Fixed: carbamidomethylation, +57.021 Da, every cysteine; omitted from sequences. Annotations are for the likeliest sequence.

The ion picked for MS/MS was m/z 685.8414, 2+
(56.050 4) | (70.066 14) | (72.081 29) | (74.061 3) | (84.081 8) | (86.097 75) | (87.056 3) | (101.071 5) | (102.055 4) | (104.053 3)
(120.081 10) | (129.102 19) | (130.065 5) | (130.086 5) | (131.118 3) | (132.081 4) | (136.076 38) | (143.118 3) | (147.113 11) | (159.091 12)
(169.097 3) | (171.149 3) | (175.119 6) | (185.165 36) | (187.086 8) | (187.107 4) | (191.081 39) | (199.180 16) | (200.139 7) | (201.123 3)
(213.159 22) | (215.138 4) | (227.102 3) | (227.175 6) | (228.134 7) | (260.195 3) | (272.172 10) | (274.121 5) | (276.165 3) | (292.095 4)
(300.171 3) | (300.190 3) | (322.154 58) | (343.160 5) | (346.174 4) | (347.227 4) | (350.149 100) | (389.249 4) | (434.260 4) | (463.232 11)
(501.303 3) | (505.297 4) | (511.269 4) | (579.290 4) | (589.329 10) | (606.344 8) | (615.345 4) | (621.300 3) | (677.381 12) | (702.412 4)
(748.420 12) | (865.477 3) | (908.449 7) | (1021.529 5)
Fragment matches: 74.06 is imm T, 84.08 is imm K-17, 86.10 is imm L/I, 129.10 is y1-18, 130.09 is y1-17, 136.08 is imm Y, 147.11 is y1, 159.09 is imm W, 201.12 is internal SI, 260.20 is y2, 274.12 is internal LC, 300.17 is internal WL, 322.15 is a2, 347.23 is y3, 350.15 is b2, 434.26 is y4, 463.23 is b3, 505.30 is y5, 511.27 is y10^2+, 606.34 is y6, 677.38 is y7, 748.42 is y8, 908.45 is y9, 1021.53 is y10
Plausible peptides:
#1 YWLCAATASSIK, probability 99%
Modifications: only the fixed ones | Theoretical neutral mass: 1369.6700 Da | Precursor mass error: -1.3 ppm | Matched intensity: 57% | Bonds covered: 10 of 11 | Source protein: Guanine nucleotide-binding protein subunit beta-like protein (CNAG_05465, J9W3X8) | Protein positions: 246-257 | Neutral mass: 1369.668 Da | Order not fixed by the main ion series: Y1-W2

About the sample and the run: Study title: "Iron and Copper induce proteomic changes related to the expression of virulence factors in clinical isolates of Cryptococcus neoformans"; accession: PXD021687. Source species: Cryptococcus neoformans VNI. Experimental condition: strain: clinical isolate 2807 (VNI); material: cytoplasmic protein extract of yeast cells; medium: minimal medium. The peptides come from proteins digested with trypsin. Source instrument: Q Exactive HF.